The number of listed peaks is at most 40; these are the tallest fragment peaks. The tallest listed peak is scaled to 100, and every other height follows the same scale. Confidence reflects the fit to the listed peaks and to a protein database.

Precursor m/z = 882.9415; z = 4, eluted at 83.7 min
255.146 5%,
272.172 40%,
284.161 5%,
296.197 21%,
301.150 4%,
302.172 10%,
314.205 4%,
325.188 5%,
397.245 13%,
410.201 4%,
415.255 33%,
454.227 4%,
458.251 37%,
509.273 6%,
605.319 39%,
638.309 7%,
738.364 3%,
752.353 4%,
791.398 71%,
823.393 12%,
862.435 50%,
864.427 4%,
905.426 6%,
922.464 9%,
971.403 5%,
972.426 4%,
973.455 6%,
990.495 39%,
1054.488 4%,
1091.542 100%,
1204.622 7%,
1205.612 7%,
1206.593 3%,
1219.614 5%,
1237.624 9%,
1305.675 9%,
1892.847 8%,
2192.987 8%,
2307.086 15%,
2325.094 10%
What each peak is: 272.172 is y2 +PR | 458.251 is y3 +W | 605.319 is y4 +F | 791.398 is y5 +W | 862.435 is y6 +A | 990.495 is y7 +Q | 1091.542 is y8 +T | 1204.622 is y9 +I | 1305.675 is y10 +T | 314.205 is b3 +LSI | 415.255 is b4 +T | 1219.614 is b23++ | 255.146 is y2-NH3 | 296.197 is b3-H2O | 397.245 is b4-H2O | 284.161 is internal SIT-H2O | 301.150 is internal TQA | 302.172 is internal SIT | 325.188 is internal PQV | 410.201 is internal PSPQ | 454.227 is internal PQVE | 509.273 is internal PSPQV
Interpretation: LSITPSPQVENAVAENKDDSQTITQAWFWPR - highly likely
Monoisotopic mass: 3527.7321 Da | Matched intensity: 80% | Backbone bonds with an ion: 11 of 30 | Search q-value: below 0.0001 | From protein: Pyruvate decarboxylase (SMACR_03488, A0A8S8ZJ11) | Species: Sordaria macrospora | Measured neutral mass: 3527.737 Da | Stretches of unproven order: L1-I3, P5-Q21, P30-R31

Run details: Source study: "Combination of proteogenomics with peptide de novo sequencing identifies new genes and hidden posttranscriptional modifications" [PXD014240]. Sample source (organism): Sordaria macrospora. Sample conditions: strain: R19027 (wild type); genotype: wild type; genome: PRJNA391581; material: mycelium; time: 7 days; medium: BMM liquid medium; method: trypsin digestion, pH 8. The digest was prepared with trypsin.